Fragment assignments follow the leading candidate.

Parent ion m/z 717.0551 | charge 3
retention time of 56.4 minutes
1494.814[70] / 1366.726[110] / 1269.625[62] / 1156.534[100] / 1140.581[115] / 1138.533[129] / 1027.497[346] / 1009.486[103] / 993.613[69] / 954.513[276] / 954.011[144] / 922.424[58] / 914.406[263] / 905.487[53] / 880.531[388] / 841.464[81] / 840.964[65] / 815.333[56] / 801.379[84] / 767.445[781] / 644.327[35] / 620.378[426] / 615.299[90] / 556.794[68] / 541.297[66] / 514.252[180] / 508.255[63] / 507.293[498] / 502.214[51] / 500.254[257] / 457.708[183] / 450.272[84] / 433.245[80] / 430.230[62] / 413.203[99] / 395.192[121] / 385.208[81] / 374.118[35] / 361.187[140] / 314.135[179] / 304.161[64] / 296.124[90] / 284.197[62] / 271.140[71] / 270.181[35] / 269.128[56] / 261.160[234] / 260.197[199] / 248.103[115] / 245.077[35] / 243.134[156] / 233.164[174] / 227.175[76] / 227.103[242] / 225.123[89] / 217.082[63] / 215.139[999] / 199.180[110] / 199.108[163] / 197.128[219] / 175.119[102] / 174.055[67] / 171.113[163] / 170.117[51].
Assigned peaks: y2+ +LK = 260.20, y3+ +W[+3.9949] = 450.27, y4+ +G = 507.29, y5+ +L = 620.38, y6+ +F = 767.45, y7+ +I = 880.53, y8+ +I = 993.61, y11+ +DEE = 1366.73, y12+ +K = 1494.81, y14++ +SV = 840.96, y15++ +E = 905.49, y16++ +P = 954.01, b2+ +EL = 243.13, b9+ = 1027.50, b9++ = 514.25, b10+ +E = 1156.53, b11+ +I = 1269.63, y3-NH3+ = 433.25, b2-H2O+ = 225.12, b9-H2O+ = 1009.49, b10-H2O+ = 1138.53, a2+ = 215.14, int(LG) = 171.11, int(PE-CO) = 199.11, int(II-CO) = 199.18, int(ES) = 217.08, int(PE) = 227.10, int(II) = 227.18, int(IF-CO) = 233.16, int(DE) = 245.08, int(GW[+3.9949]) = 248.10, int(IF) = 261.16, int(PES-H2O) = 296.12, int(PES) = 314.14, int(LGW[+3.9949]) = 361.19, int(DEE) = 374.12, int(PESV) = 413.20, int(SVKD) = 430.23, int(KDEE) = 502.21, int(FLGW[+3.9949]) = 508.26, int(PESVK) = 541.30, y14++ 13C = 841.46, y16++ 13C = 954.51
Sequences that fit:
  ELPESVKDEEIIFLGW[+3.9949]LK (confidence 90%)
Modifications: oxidation to kynurenine on W16 | Molecular formula: C100H157N21O31 | Calculated mass: 2148.1354 Da | Precursor error: +3.7 ppm | Backbone bonds with an ion: 13 of 17 | Protein match: Flavodoxin domain-containing protein (Cthe_3142, A3DK58) | Position in protein: 32-49 | Neutral mass: 2148.143 Da | Order not fixed by the main ion series: E1-L2, S5-V6, D8-E9, L17-K18

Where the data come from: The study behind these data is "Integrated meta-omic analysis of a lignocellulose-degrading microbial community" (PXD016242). The protease used was trypsin. Setup: Q Exactive, HCD.